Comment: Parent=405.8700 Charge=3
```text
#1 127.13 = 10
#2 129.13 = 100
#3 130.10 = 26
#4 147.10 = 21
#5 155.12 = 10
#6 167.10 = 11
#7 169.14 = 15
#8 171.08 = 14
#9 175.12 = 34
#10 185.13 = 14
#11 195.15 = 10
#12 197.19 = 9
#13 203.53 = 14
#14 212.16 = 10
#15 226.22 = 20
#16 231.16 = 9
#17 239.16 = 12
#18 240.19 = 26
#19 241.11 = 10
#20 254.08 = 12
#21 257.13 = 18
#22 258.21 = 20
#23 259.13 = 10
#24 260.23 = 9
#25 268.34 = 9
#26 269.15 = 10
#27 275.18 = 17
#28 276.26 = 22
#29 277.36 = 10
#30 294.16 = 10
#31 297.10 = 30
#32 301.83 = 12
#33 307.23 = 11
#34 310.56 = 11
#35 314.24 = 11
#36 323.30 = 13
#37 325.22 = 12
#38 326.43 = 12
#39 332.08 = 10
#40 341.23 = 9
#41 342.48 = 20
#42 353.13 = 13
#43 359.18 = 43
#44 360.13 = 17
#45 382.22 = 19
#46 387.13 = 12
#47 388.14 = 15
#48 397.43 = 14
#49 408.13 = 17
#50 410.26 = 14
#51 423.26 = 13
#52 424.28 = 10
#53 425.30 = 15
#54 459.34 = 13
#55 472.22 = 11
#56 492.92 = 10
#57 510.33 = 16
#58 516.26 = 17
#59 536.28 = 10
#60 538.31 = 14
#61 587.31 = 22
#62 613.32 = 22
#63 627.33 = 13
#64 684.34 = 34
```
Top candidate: KKM(ox)M(ox)EIM(ox)TR
Confidence in the match: 98%
Other possibilities: none close
Modifications: oxidation on M3, oxidation on M4 and oxidation on M7; Formula: C48H90N14O16S3; Monoisotopic mass: 1214.5821 Da; Share of listed intensity explained: 20%; Cleavages seen: 4 of 8; Protein match: Small ribosomal subunit protein eS1 (Rps3a, P49242); Taxon: Rattus norvegicus; Neutral mass: 1214.588 Da
Peak identities: b2++ 129.13 | y1 175.12 | b2 257.13 | y2 or b4++ 276.26 | b6++ 397.43 | y3 423.26 | y4 536.28

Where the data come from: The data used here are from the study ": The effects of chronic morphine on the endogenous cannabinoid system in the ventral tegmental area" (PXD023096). Sample organism: Rattus norvegicus. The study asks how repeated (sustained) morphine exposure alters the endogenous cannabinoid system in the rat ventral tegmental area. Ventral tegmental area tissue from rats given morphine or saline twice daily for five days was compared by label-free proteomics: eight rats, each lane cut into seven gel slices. Conditions of this sample: strain: Sprague Dawley; material: ventral tegmental area tissue; extract: RIPA lysate, SDS-PAGE in-gel trypsin digest. Tandem mass spectra were obtained on Orbitrap Fusion Lumos. Fragment masses are of low resolution, good to about 0.5 m/z.